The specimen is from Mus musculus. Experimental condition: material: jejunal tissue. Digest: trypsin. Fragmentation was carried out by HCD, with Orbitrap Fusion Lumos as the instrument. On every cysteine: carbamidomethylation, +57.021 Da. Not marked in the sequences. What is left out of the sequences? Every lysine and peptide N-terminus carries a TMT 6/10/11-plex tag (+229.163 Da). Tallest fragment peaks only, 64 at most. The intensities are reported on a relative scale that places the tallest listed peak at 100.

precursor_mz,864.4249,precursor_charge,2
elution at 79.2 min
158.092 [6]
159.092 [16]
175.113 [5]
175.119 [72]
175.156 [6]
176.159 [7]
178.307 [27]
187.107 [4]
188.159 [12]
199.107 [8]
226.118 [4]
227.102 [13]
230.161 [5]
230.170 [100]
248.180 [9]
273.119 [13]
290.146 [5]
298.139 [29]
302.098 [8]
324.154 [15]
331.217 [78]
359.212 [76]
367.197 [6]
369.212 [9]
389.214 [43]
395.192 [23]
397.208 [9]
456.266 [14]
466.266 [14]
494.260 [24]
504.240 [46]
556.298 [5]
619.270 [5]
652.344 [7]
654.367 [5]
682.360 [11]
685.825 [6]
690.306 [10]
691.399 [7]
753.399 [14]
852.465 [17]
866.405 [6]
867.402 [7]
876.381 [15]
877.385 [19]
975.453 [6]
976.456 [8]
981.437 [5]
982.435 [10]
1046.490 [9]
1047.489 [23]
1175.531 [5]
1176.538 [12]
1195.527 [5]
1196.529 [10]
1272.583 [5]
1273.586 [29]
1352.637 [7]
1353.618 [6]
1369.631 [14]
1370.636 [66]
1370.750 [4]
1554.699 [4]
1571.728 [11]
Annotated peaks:
175.119 → y1 +R
290.146 → y2 +D
389.214 → y3 +V
504.240 → y4 +D
619.270 → y5 +D
690.306 → y6 +A
876.381 → y7 +W
975.453 → y8 +V
1046.490 → y9 +A
1175.531 → y10 +E
1272.583 → y11 +P
1369.631 → y12 +P
359.212 → b1 +E
456.266 → b2 +P
682.360 → b4 +PE
753.399 → b5 +A
852.465 → b6 +V
158.092 → y1-NH3
273.119 → y2-NH3
331.217 → a1
654.367 → a4
199.107 → int. PE-CO
227.102 → int. PE
298.139 → int. PEA
302.098 → int. ADD
324.154 → int. PPE
395.192 → int. PPEA
397.208 → int. PEAV
494.260 → int. PPEAV
159.092 → immonium W
230.170 → whole tag
Putative peptide: EPPEAVWADDVDR
ID confidence: very strong
PTMs: only the fixed ones
Chemical formula: C73[13C]4H115N18[15N]O26
Calculated mass: 1726.8365 Da
Mass error: -0.7 ppm
Bonds covered: 12 of 12
Species: Mus musculus
Residues the ladder does not order: none